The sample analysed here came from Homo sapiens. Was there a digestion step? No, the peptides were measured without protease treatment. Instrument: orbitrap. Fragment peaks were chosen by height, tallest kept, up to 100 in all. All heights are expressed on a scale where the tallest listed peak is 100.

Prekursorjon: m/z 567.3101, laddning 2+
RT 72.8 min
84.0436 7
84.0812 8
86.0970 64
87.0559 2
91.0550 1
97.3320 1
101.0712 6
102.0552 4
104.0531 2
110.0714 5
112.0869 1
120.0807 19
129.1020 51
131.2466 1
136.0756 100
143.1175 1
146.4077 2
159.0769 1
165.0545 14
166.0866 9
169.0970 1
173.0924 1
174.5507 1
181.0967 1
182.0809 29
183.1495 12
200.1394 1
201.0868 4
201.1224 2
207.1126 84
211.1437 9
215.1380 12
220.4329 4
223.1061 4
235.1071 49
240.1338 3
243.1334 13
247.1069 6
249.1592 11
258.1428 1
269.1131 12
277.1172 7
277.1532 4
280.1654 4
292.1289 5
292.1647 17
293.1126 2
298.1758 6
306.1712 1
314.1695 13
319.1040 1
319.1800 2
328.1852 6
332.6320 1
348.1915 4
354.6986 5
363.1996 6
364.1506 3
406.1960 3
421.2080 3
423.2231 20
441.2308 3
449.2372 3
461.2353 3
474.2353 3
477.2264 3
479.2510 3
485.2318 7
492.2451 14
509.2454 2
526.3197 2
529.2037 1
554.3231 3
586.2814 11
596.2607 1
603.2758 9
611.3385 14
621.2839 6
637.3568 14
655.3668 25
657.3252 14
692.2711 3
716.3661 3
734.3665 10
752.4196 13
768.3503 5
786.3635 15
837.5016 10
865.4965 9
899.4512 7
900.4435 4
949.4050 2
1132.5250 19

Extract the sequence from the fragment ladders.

Precursor neutral mass is 1132.606 Da (m/z 567.3101, charge state 2+).

We read the y series from the C-terminus, starting from water plus a proton (19.018):
y1 182.0809: +163.0631 = Y
y2 269.1131: +87.0322 = S
y4 479.2510: +210.1379 = possibly L/I + P
Taking the last y ion from MH+ leaves 654.36 = a gap of unknown composition

b ions, from the N-terminus, starting at a proton (1.007):
b(n) 441.2308: +440.2235 = a gap of unknown composition
b(n) 554.3231: +113.0923 = L/I
b(n) 655.3668: +101.0437 = T
b(n) 752.4196: +97.0528 = P
b(n) 865.4965: +113.0769 = L/I
MH+ less water exceeds the last b ion by 250.11, corresponding to possibly S + Y

That gives [440.2235 Da]LTPLSY; these steps do not settle the rest. L stands for leucine or isoleucine, which have the same mass.

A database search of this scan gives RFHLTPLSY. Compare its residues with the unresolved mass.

440.2235 Da is RFH, whose residues add up to 440.228.
Peptide mass: 1132.603 Da (calculated).

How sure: firm
Fragment assignments:
182.0809 y1
269.1131 y2
479.2510 y4
441.2308 b3
554.3231 b4
655.3668 b5
328.1852 b5++
752.4196 b6
865.4965 b7
461.2353 y4-H2O
423.2231 b3-H2O
637.3568 b5-H2O
319.1800 b5-H2O++
280.1654 int PLS-H2O
298.1758 int PLS
86.0970 Imm-L/I
110.0714 Imm-H
112.0869 Imm-R-NH3
120.0807 Imm-F
136.0756 Imm-Y